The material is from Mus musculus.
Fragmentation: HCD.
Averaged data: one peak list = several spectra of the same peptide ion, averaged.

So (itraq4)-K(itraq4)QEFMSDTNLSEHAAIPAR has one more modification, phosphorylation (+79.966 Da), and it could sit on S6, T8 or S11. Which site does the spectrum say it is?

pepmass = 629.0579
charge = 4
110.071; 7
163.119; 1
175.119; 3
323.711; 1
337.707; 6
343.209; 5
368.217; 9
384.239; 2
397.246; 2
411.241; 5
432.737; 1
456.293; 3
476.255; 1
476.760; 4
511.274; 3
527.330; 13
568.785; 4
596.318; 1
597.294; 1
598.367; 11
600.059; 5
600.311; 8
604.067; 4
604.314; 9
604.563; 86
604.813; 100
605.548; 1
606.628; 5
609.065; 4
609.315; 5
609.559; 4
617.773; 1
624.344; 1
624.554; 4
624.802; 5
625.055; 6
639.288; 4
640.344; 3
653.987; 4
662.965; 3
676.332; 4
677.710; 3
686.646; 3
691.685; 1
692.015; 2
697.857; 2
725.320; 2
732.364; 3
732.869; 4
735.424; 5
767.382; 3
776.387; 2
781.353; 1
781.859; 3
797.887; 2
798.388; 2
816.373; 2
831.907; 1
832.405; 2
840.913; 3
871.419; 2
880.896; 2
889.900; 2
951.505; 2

S6 carries the modification: (itraq4)-K(itraq4)QEFMS(ph)DTNLSEHAAIPAR. Looking at b(7)++ at 617.773, y(12)++ at 640.344 and y(13)++ at 697.857, the match is with S6, not with T8. Evidence: y(12)++ at 640.344, b(9)++ at 725.320 and b(10)++ at 781.859. Fits S6. Does not fit S11.

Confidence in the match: near certain, 99%
Labelled peaks: 110.071 immonium H, 175.119 y(1), 337.707 b(3)++, 343.209 y(3), 368.217 y(7)++, 411.241 b(4)++, 432.737 y(8)++, 456.293 y(4), 476.255 y(9)++, 476.760 b(5)++, 511.274 b(6)-H3PO4++, 527.330 y(5), 568.785 b(7)-H3PO4++, 598.367 y(6), 604.563 precursor-H3PO4++++, 604.813 precursor-H3PO4++++ isotope, 617.773 b(7)++, 624.554 precursor-H2O++++, 624.802 precursor-NH3++++, 625.055 precursor-NH3++++ isotope, 639.288 b(13)+++, 640.344 y(12)++, 662.965 b(14)+++, 676.332 b(9)-H3PO4++, 686.646 b(15)+++, 697.857 y(13)++, 725.320 b(9)++, 732.364 y(14)-H3PO4++, 732.869 b(10)-H3PO4++, 735.424 y(7), 776.387 b(11)-H3PO4++, 781.353 y(14)++, 781.859 b(10)++, 797.887 y(15)-H3PO4++, 798.388 y(15)-H3PO4++ isotope, 816.373 b(11)-H2O++, 840.913 b(12)-H3PO4++, 871.419 y(16)-H3PO4++, 880.896 b(12)-H2O++, 889.900 b(12)++, 951.505 y(9)